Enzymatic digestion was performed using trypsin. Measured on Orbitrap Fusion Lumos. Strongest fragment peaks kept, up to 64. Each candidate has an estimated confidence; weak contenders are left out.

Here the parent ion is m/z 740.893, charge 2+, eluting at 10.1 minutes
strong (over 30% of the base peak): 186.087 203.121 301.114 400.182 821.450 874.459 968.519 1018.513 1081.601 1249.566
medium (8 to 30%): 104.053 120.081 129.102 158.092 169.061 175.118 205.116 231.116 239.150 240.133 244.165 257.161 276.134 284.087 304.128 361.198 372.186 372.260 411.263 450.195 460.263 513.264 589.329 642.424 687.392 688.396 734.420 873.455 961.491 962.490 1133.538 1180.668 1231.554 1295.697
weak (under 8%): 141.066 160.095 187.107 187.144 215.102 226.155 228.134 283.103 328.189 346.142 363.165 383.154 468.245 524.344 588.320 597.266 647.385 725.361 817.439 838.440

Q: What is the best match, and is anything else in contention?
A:
- NADVLFSSFQKPK (99%)

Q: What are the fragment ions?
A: imm. F 120.081 | y1-H2O 129.102 | a2 158.092 | b2-NH3 169.061 | b2 186.087 | int DV-CO 187.107 | int DV 215.102 | y2-H2O 226.155 | y2 244.165 | int QK 257.161 | int FQ 276.134 | b3-H2O 283.103 | b3-NH3 284.087 | b3 301.114 | int DVL 328.189 | int SFQ 363.165 | a4 372.186 | y3 372.260 | b4-NH3 383.154 | b4 400.182 | int SSFQ 450.195 | b5 513.264 | y5 647.385 | y6 734.420 | y7 821.450 | y8 968.519 | y9 1081.601 | y10 1180.668 | y11 1295.697

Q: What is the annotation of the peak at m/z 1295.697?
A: The ion at m/z 1295.697 is y11, corresponding to the last 11 residues (DVLFSSFQKPK), charge 1+.

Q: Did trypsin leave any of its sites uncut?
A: None.

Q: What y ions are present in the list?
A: y2, y3, y5, y6, y7, y8, y9, y10 and y11.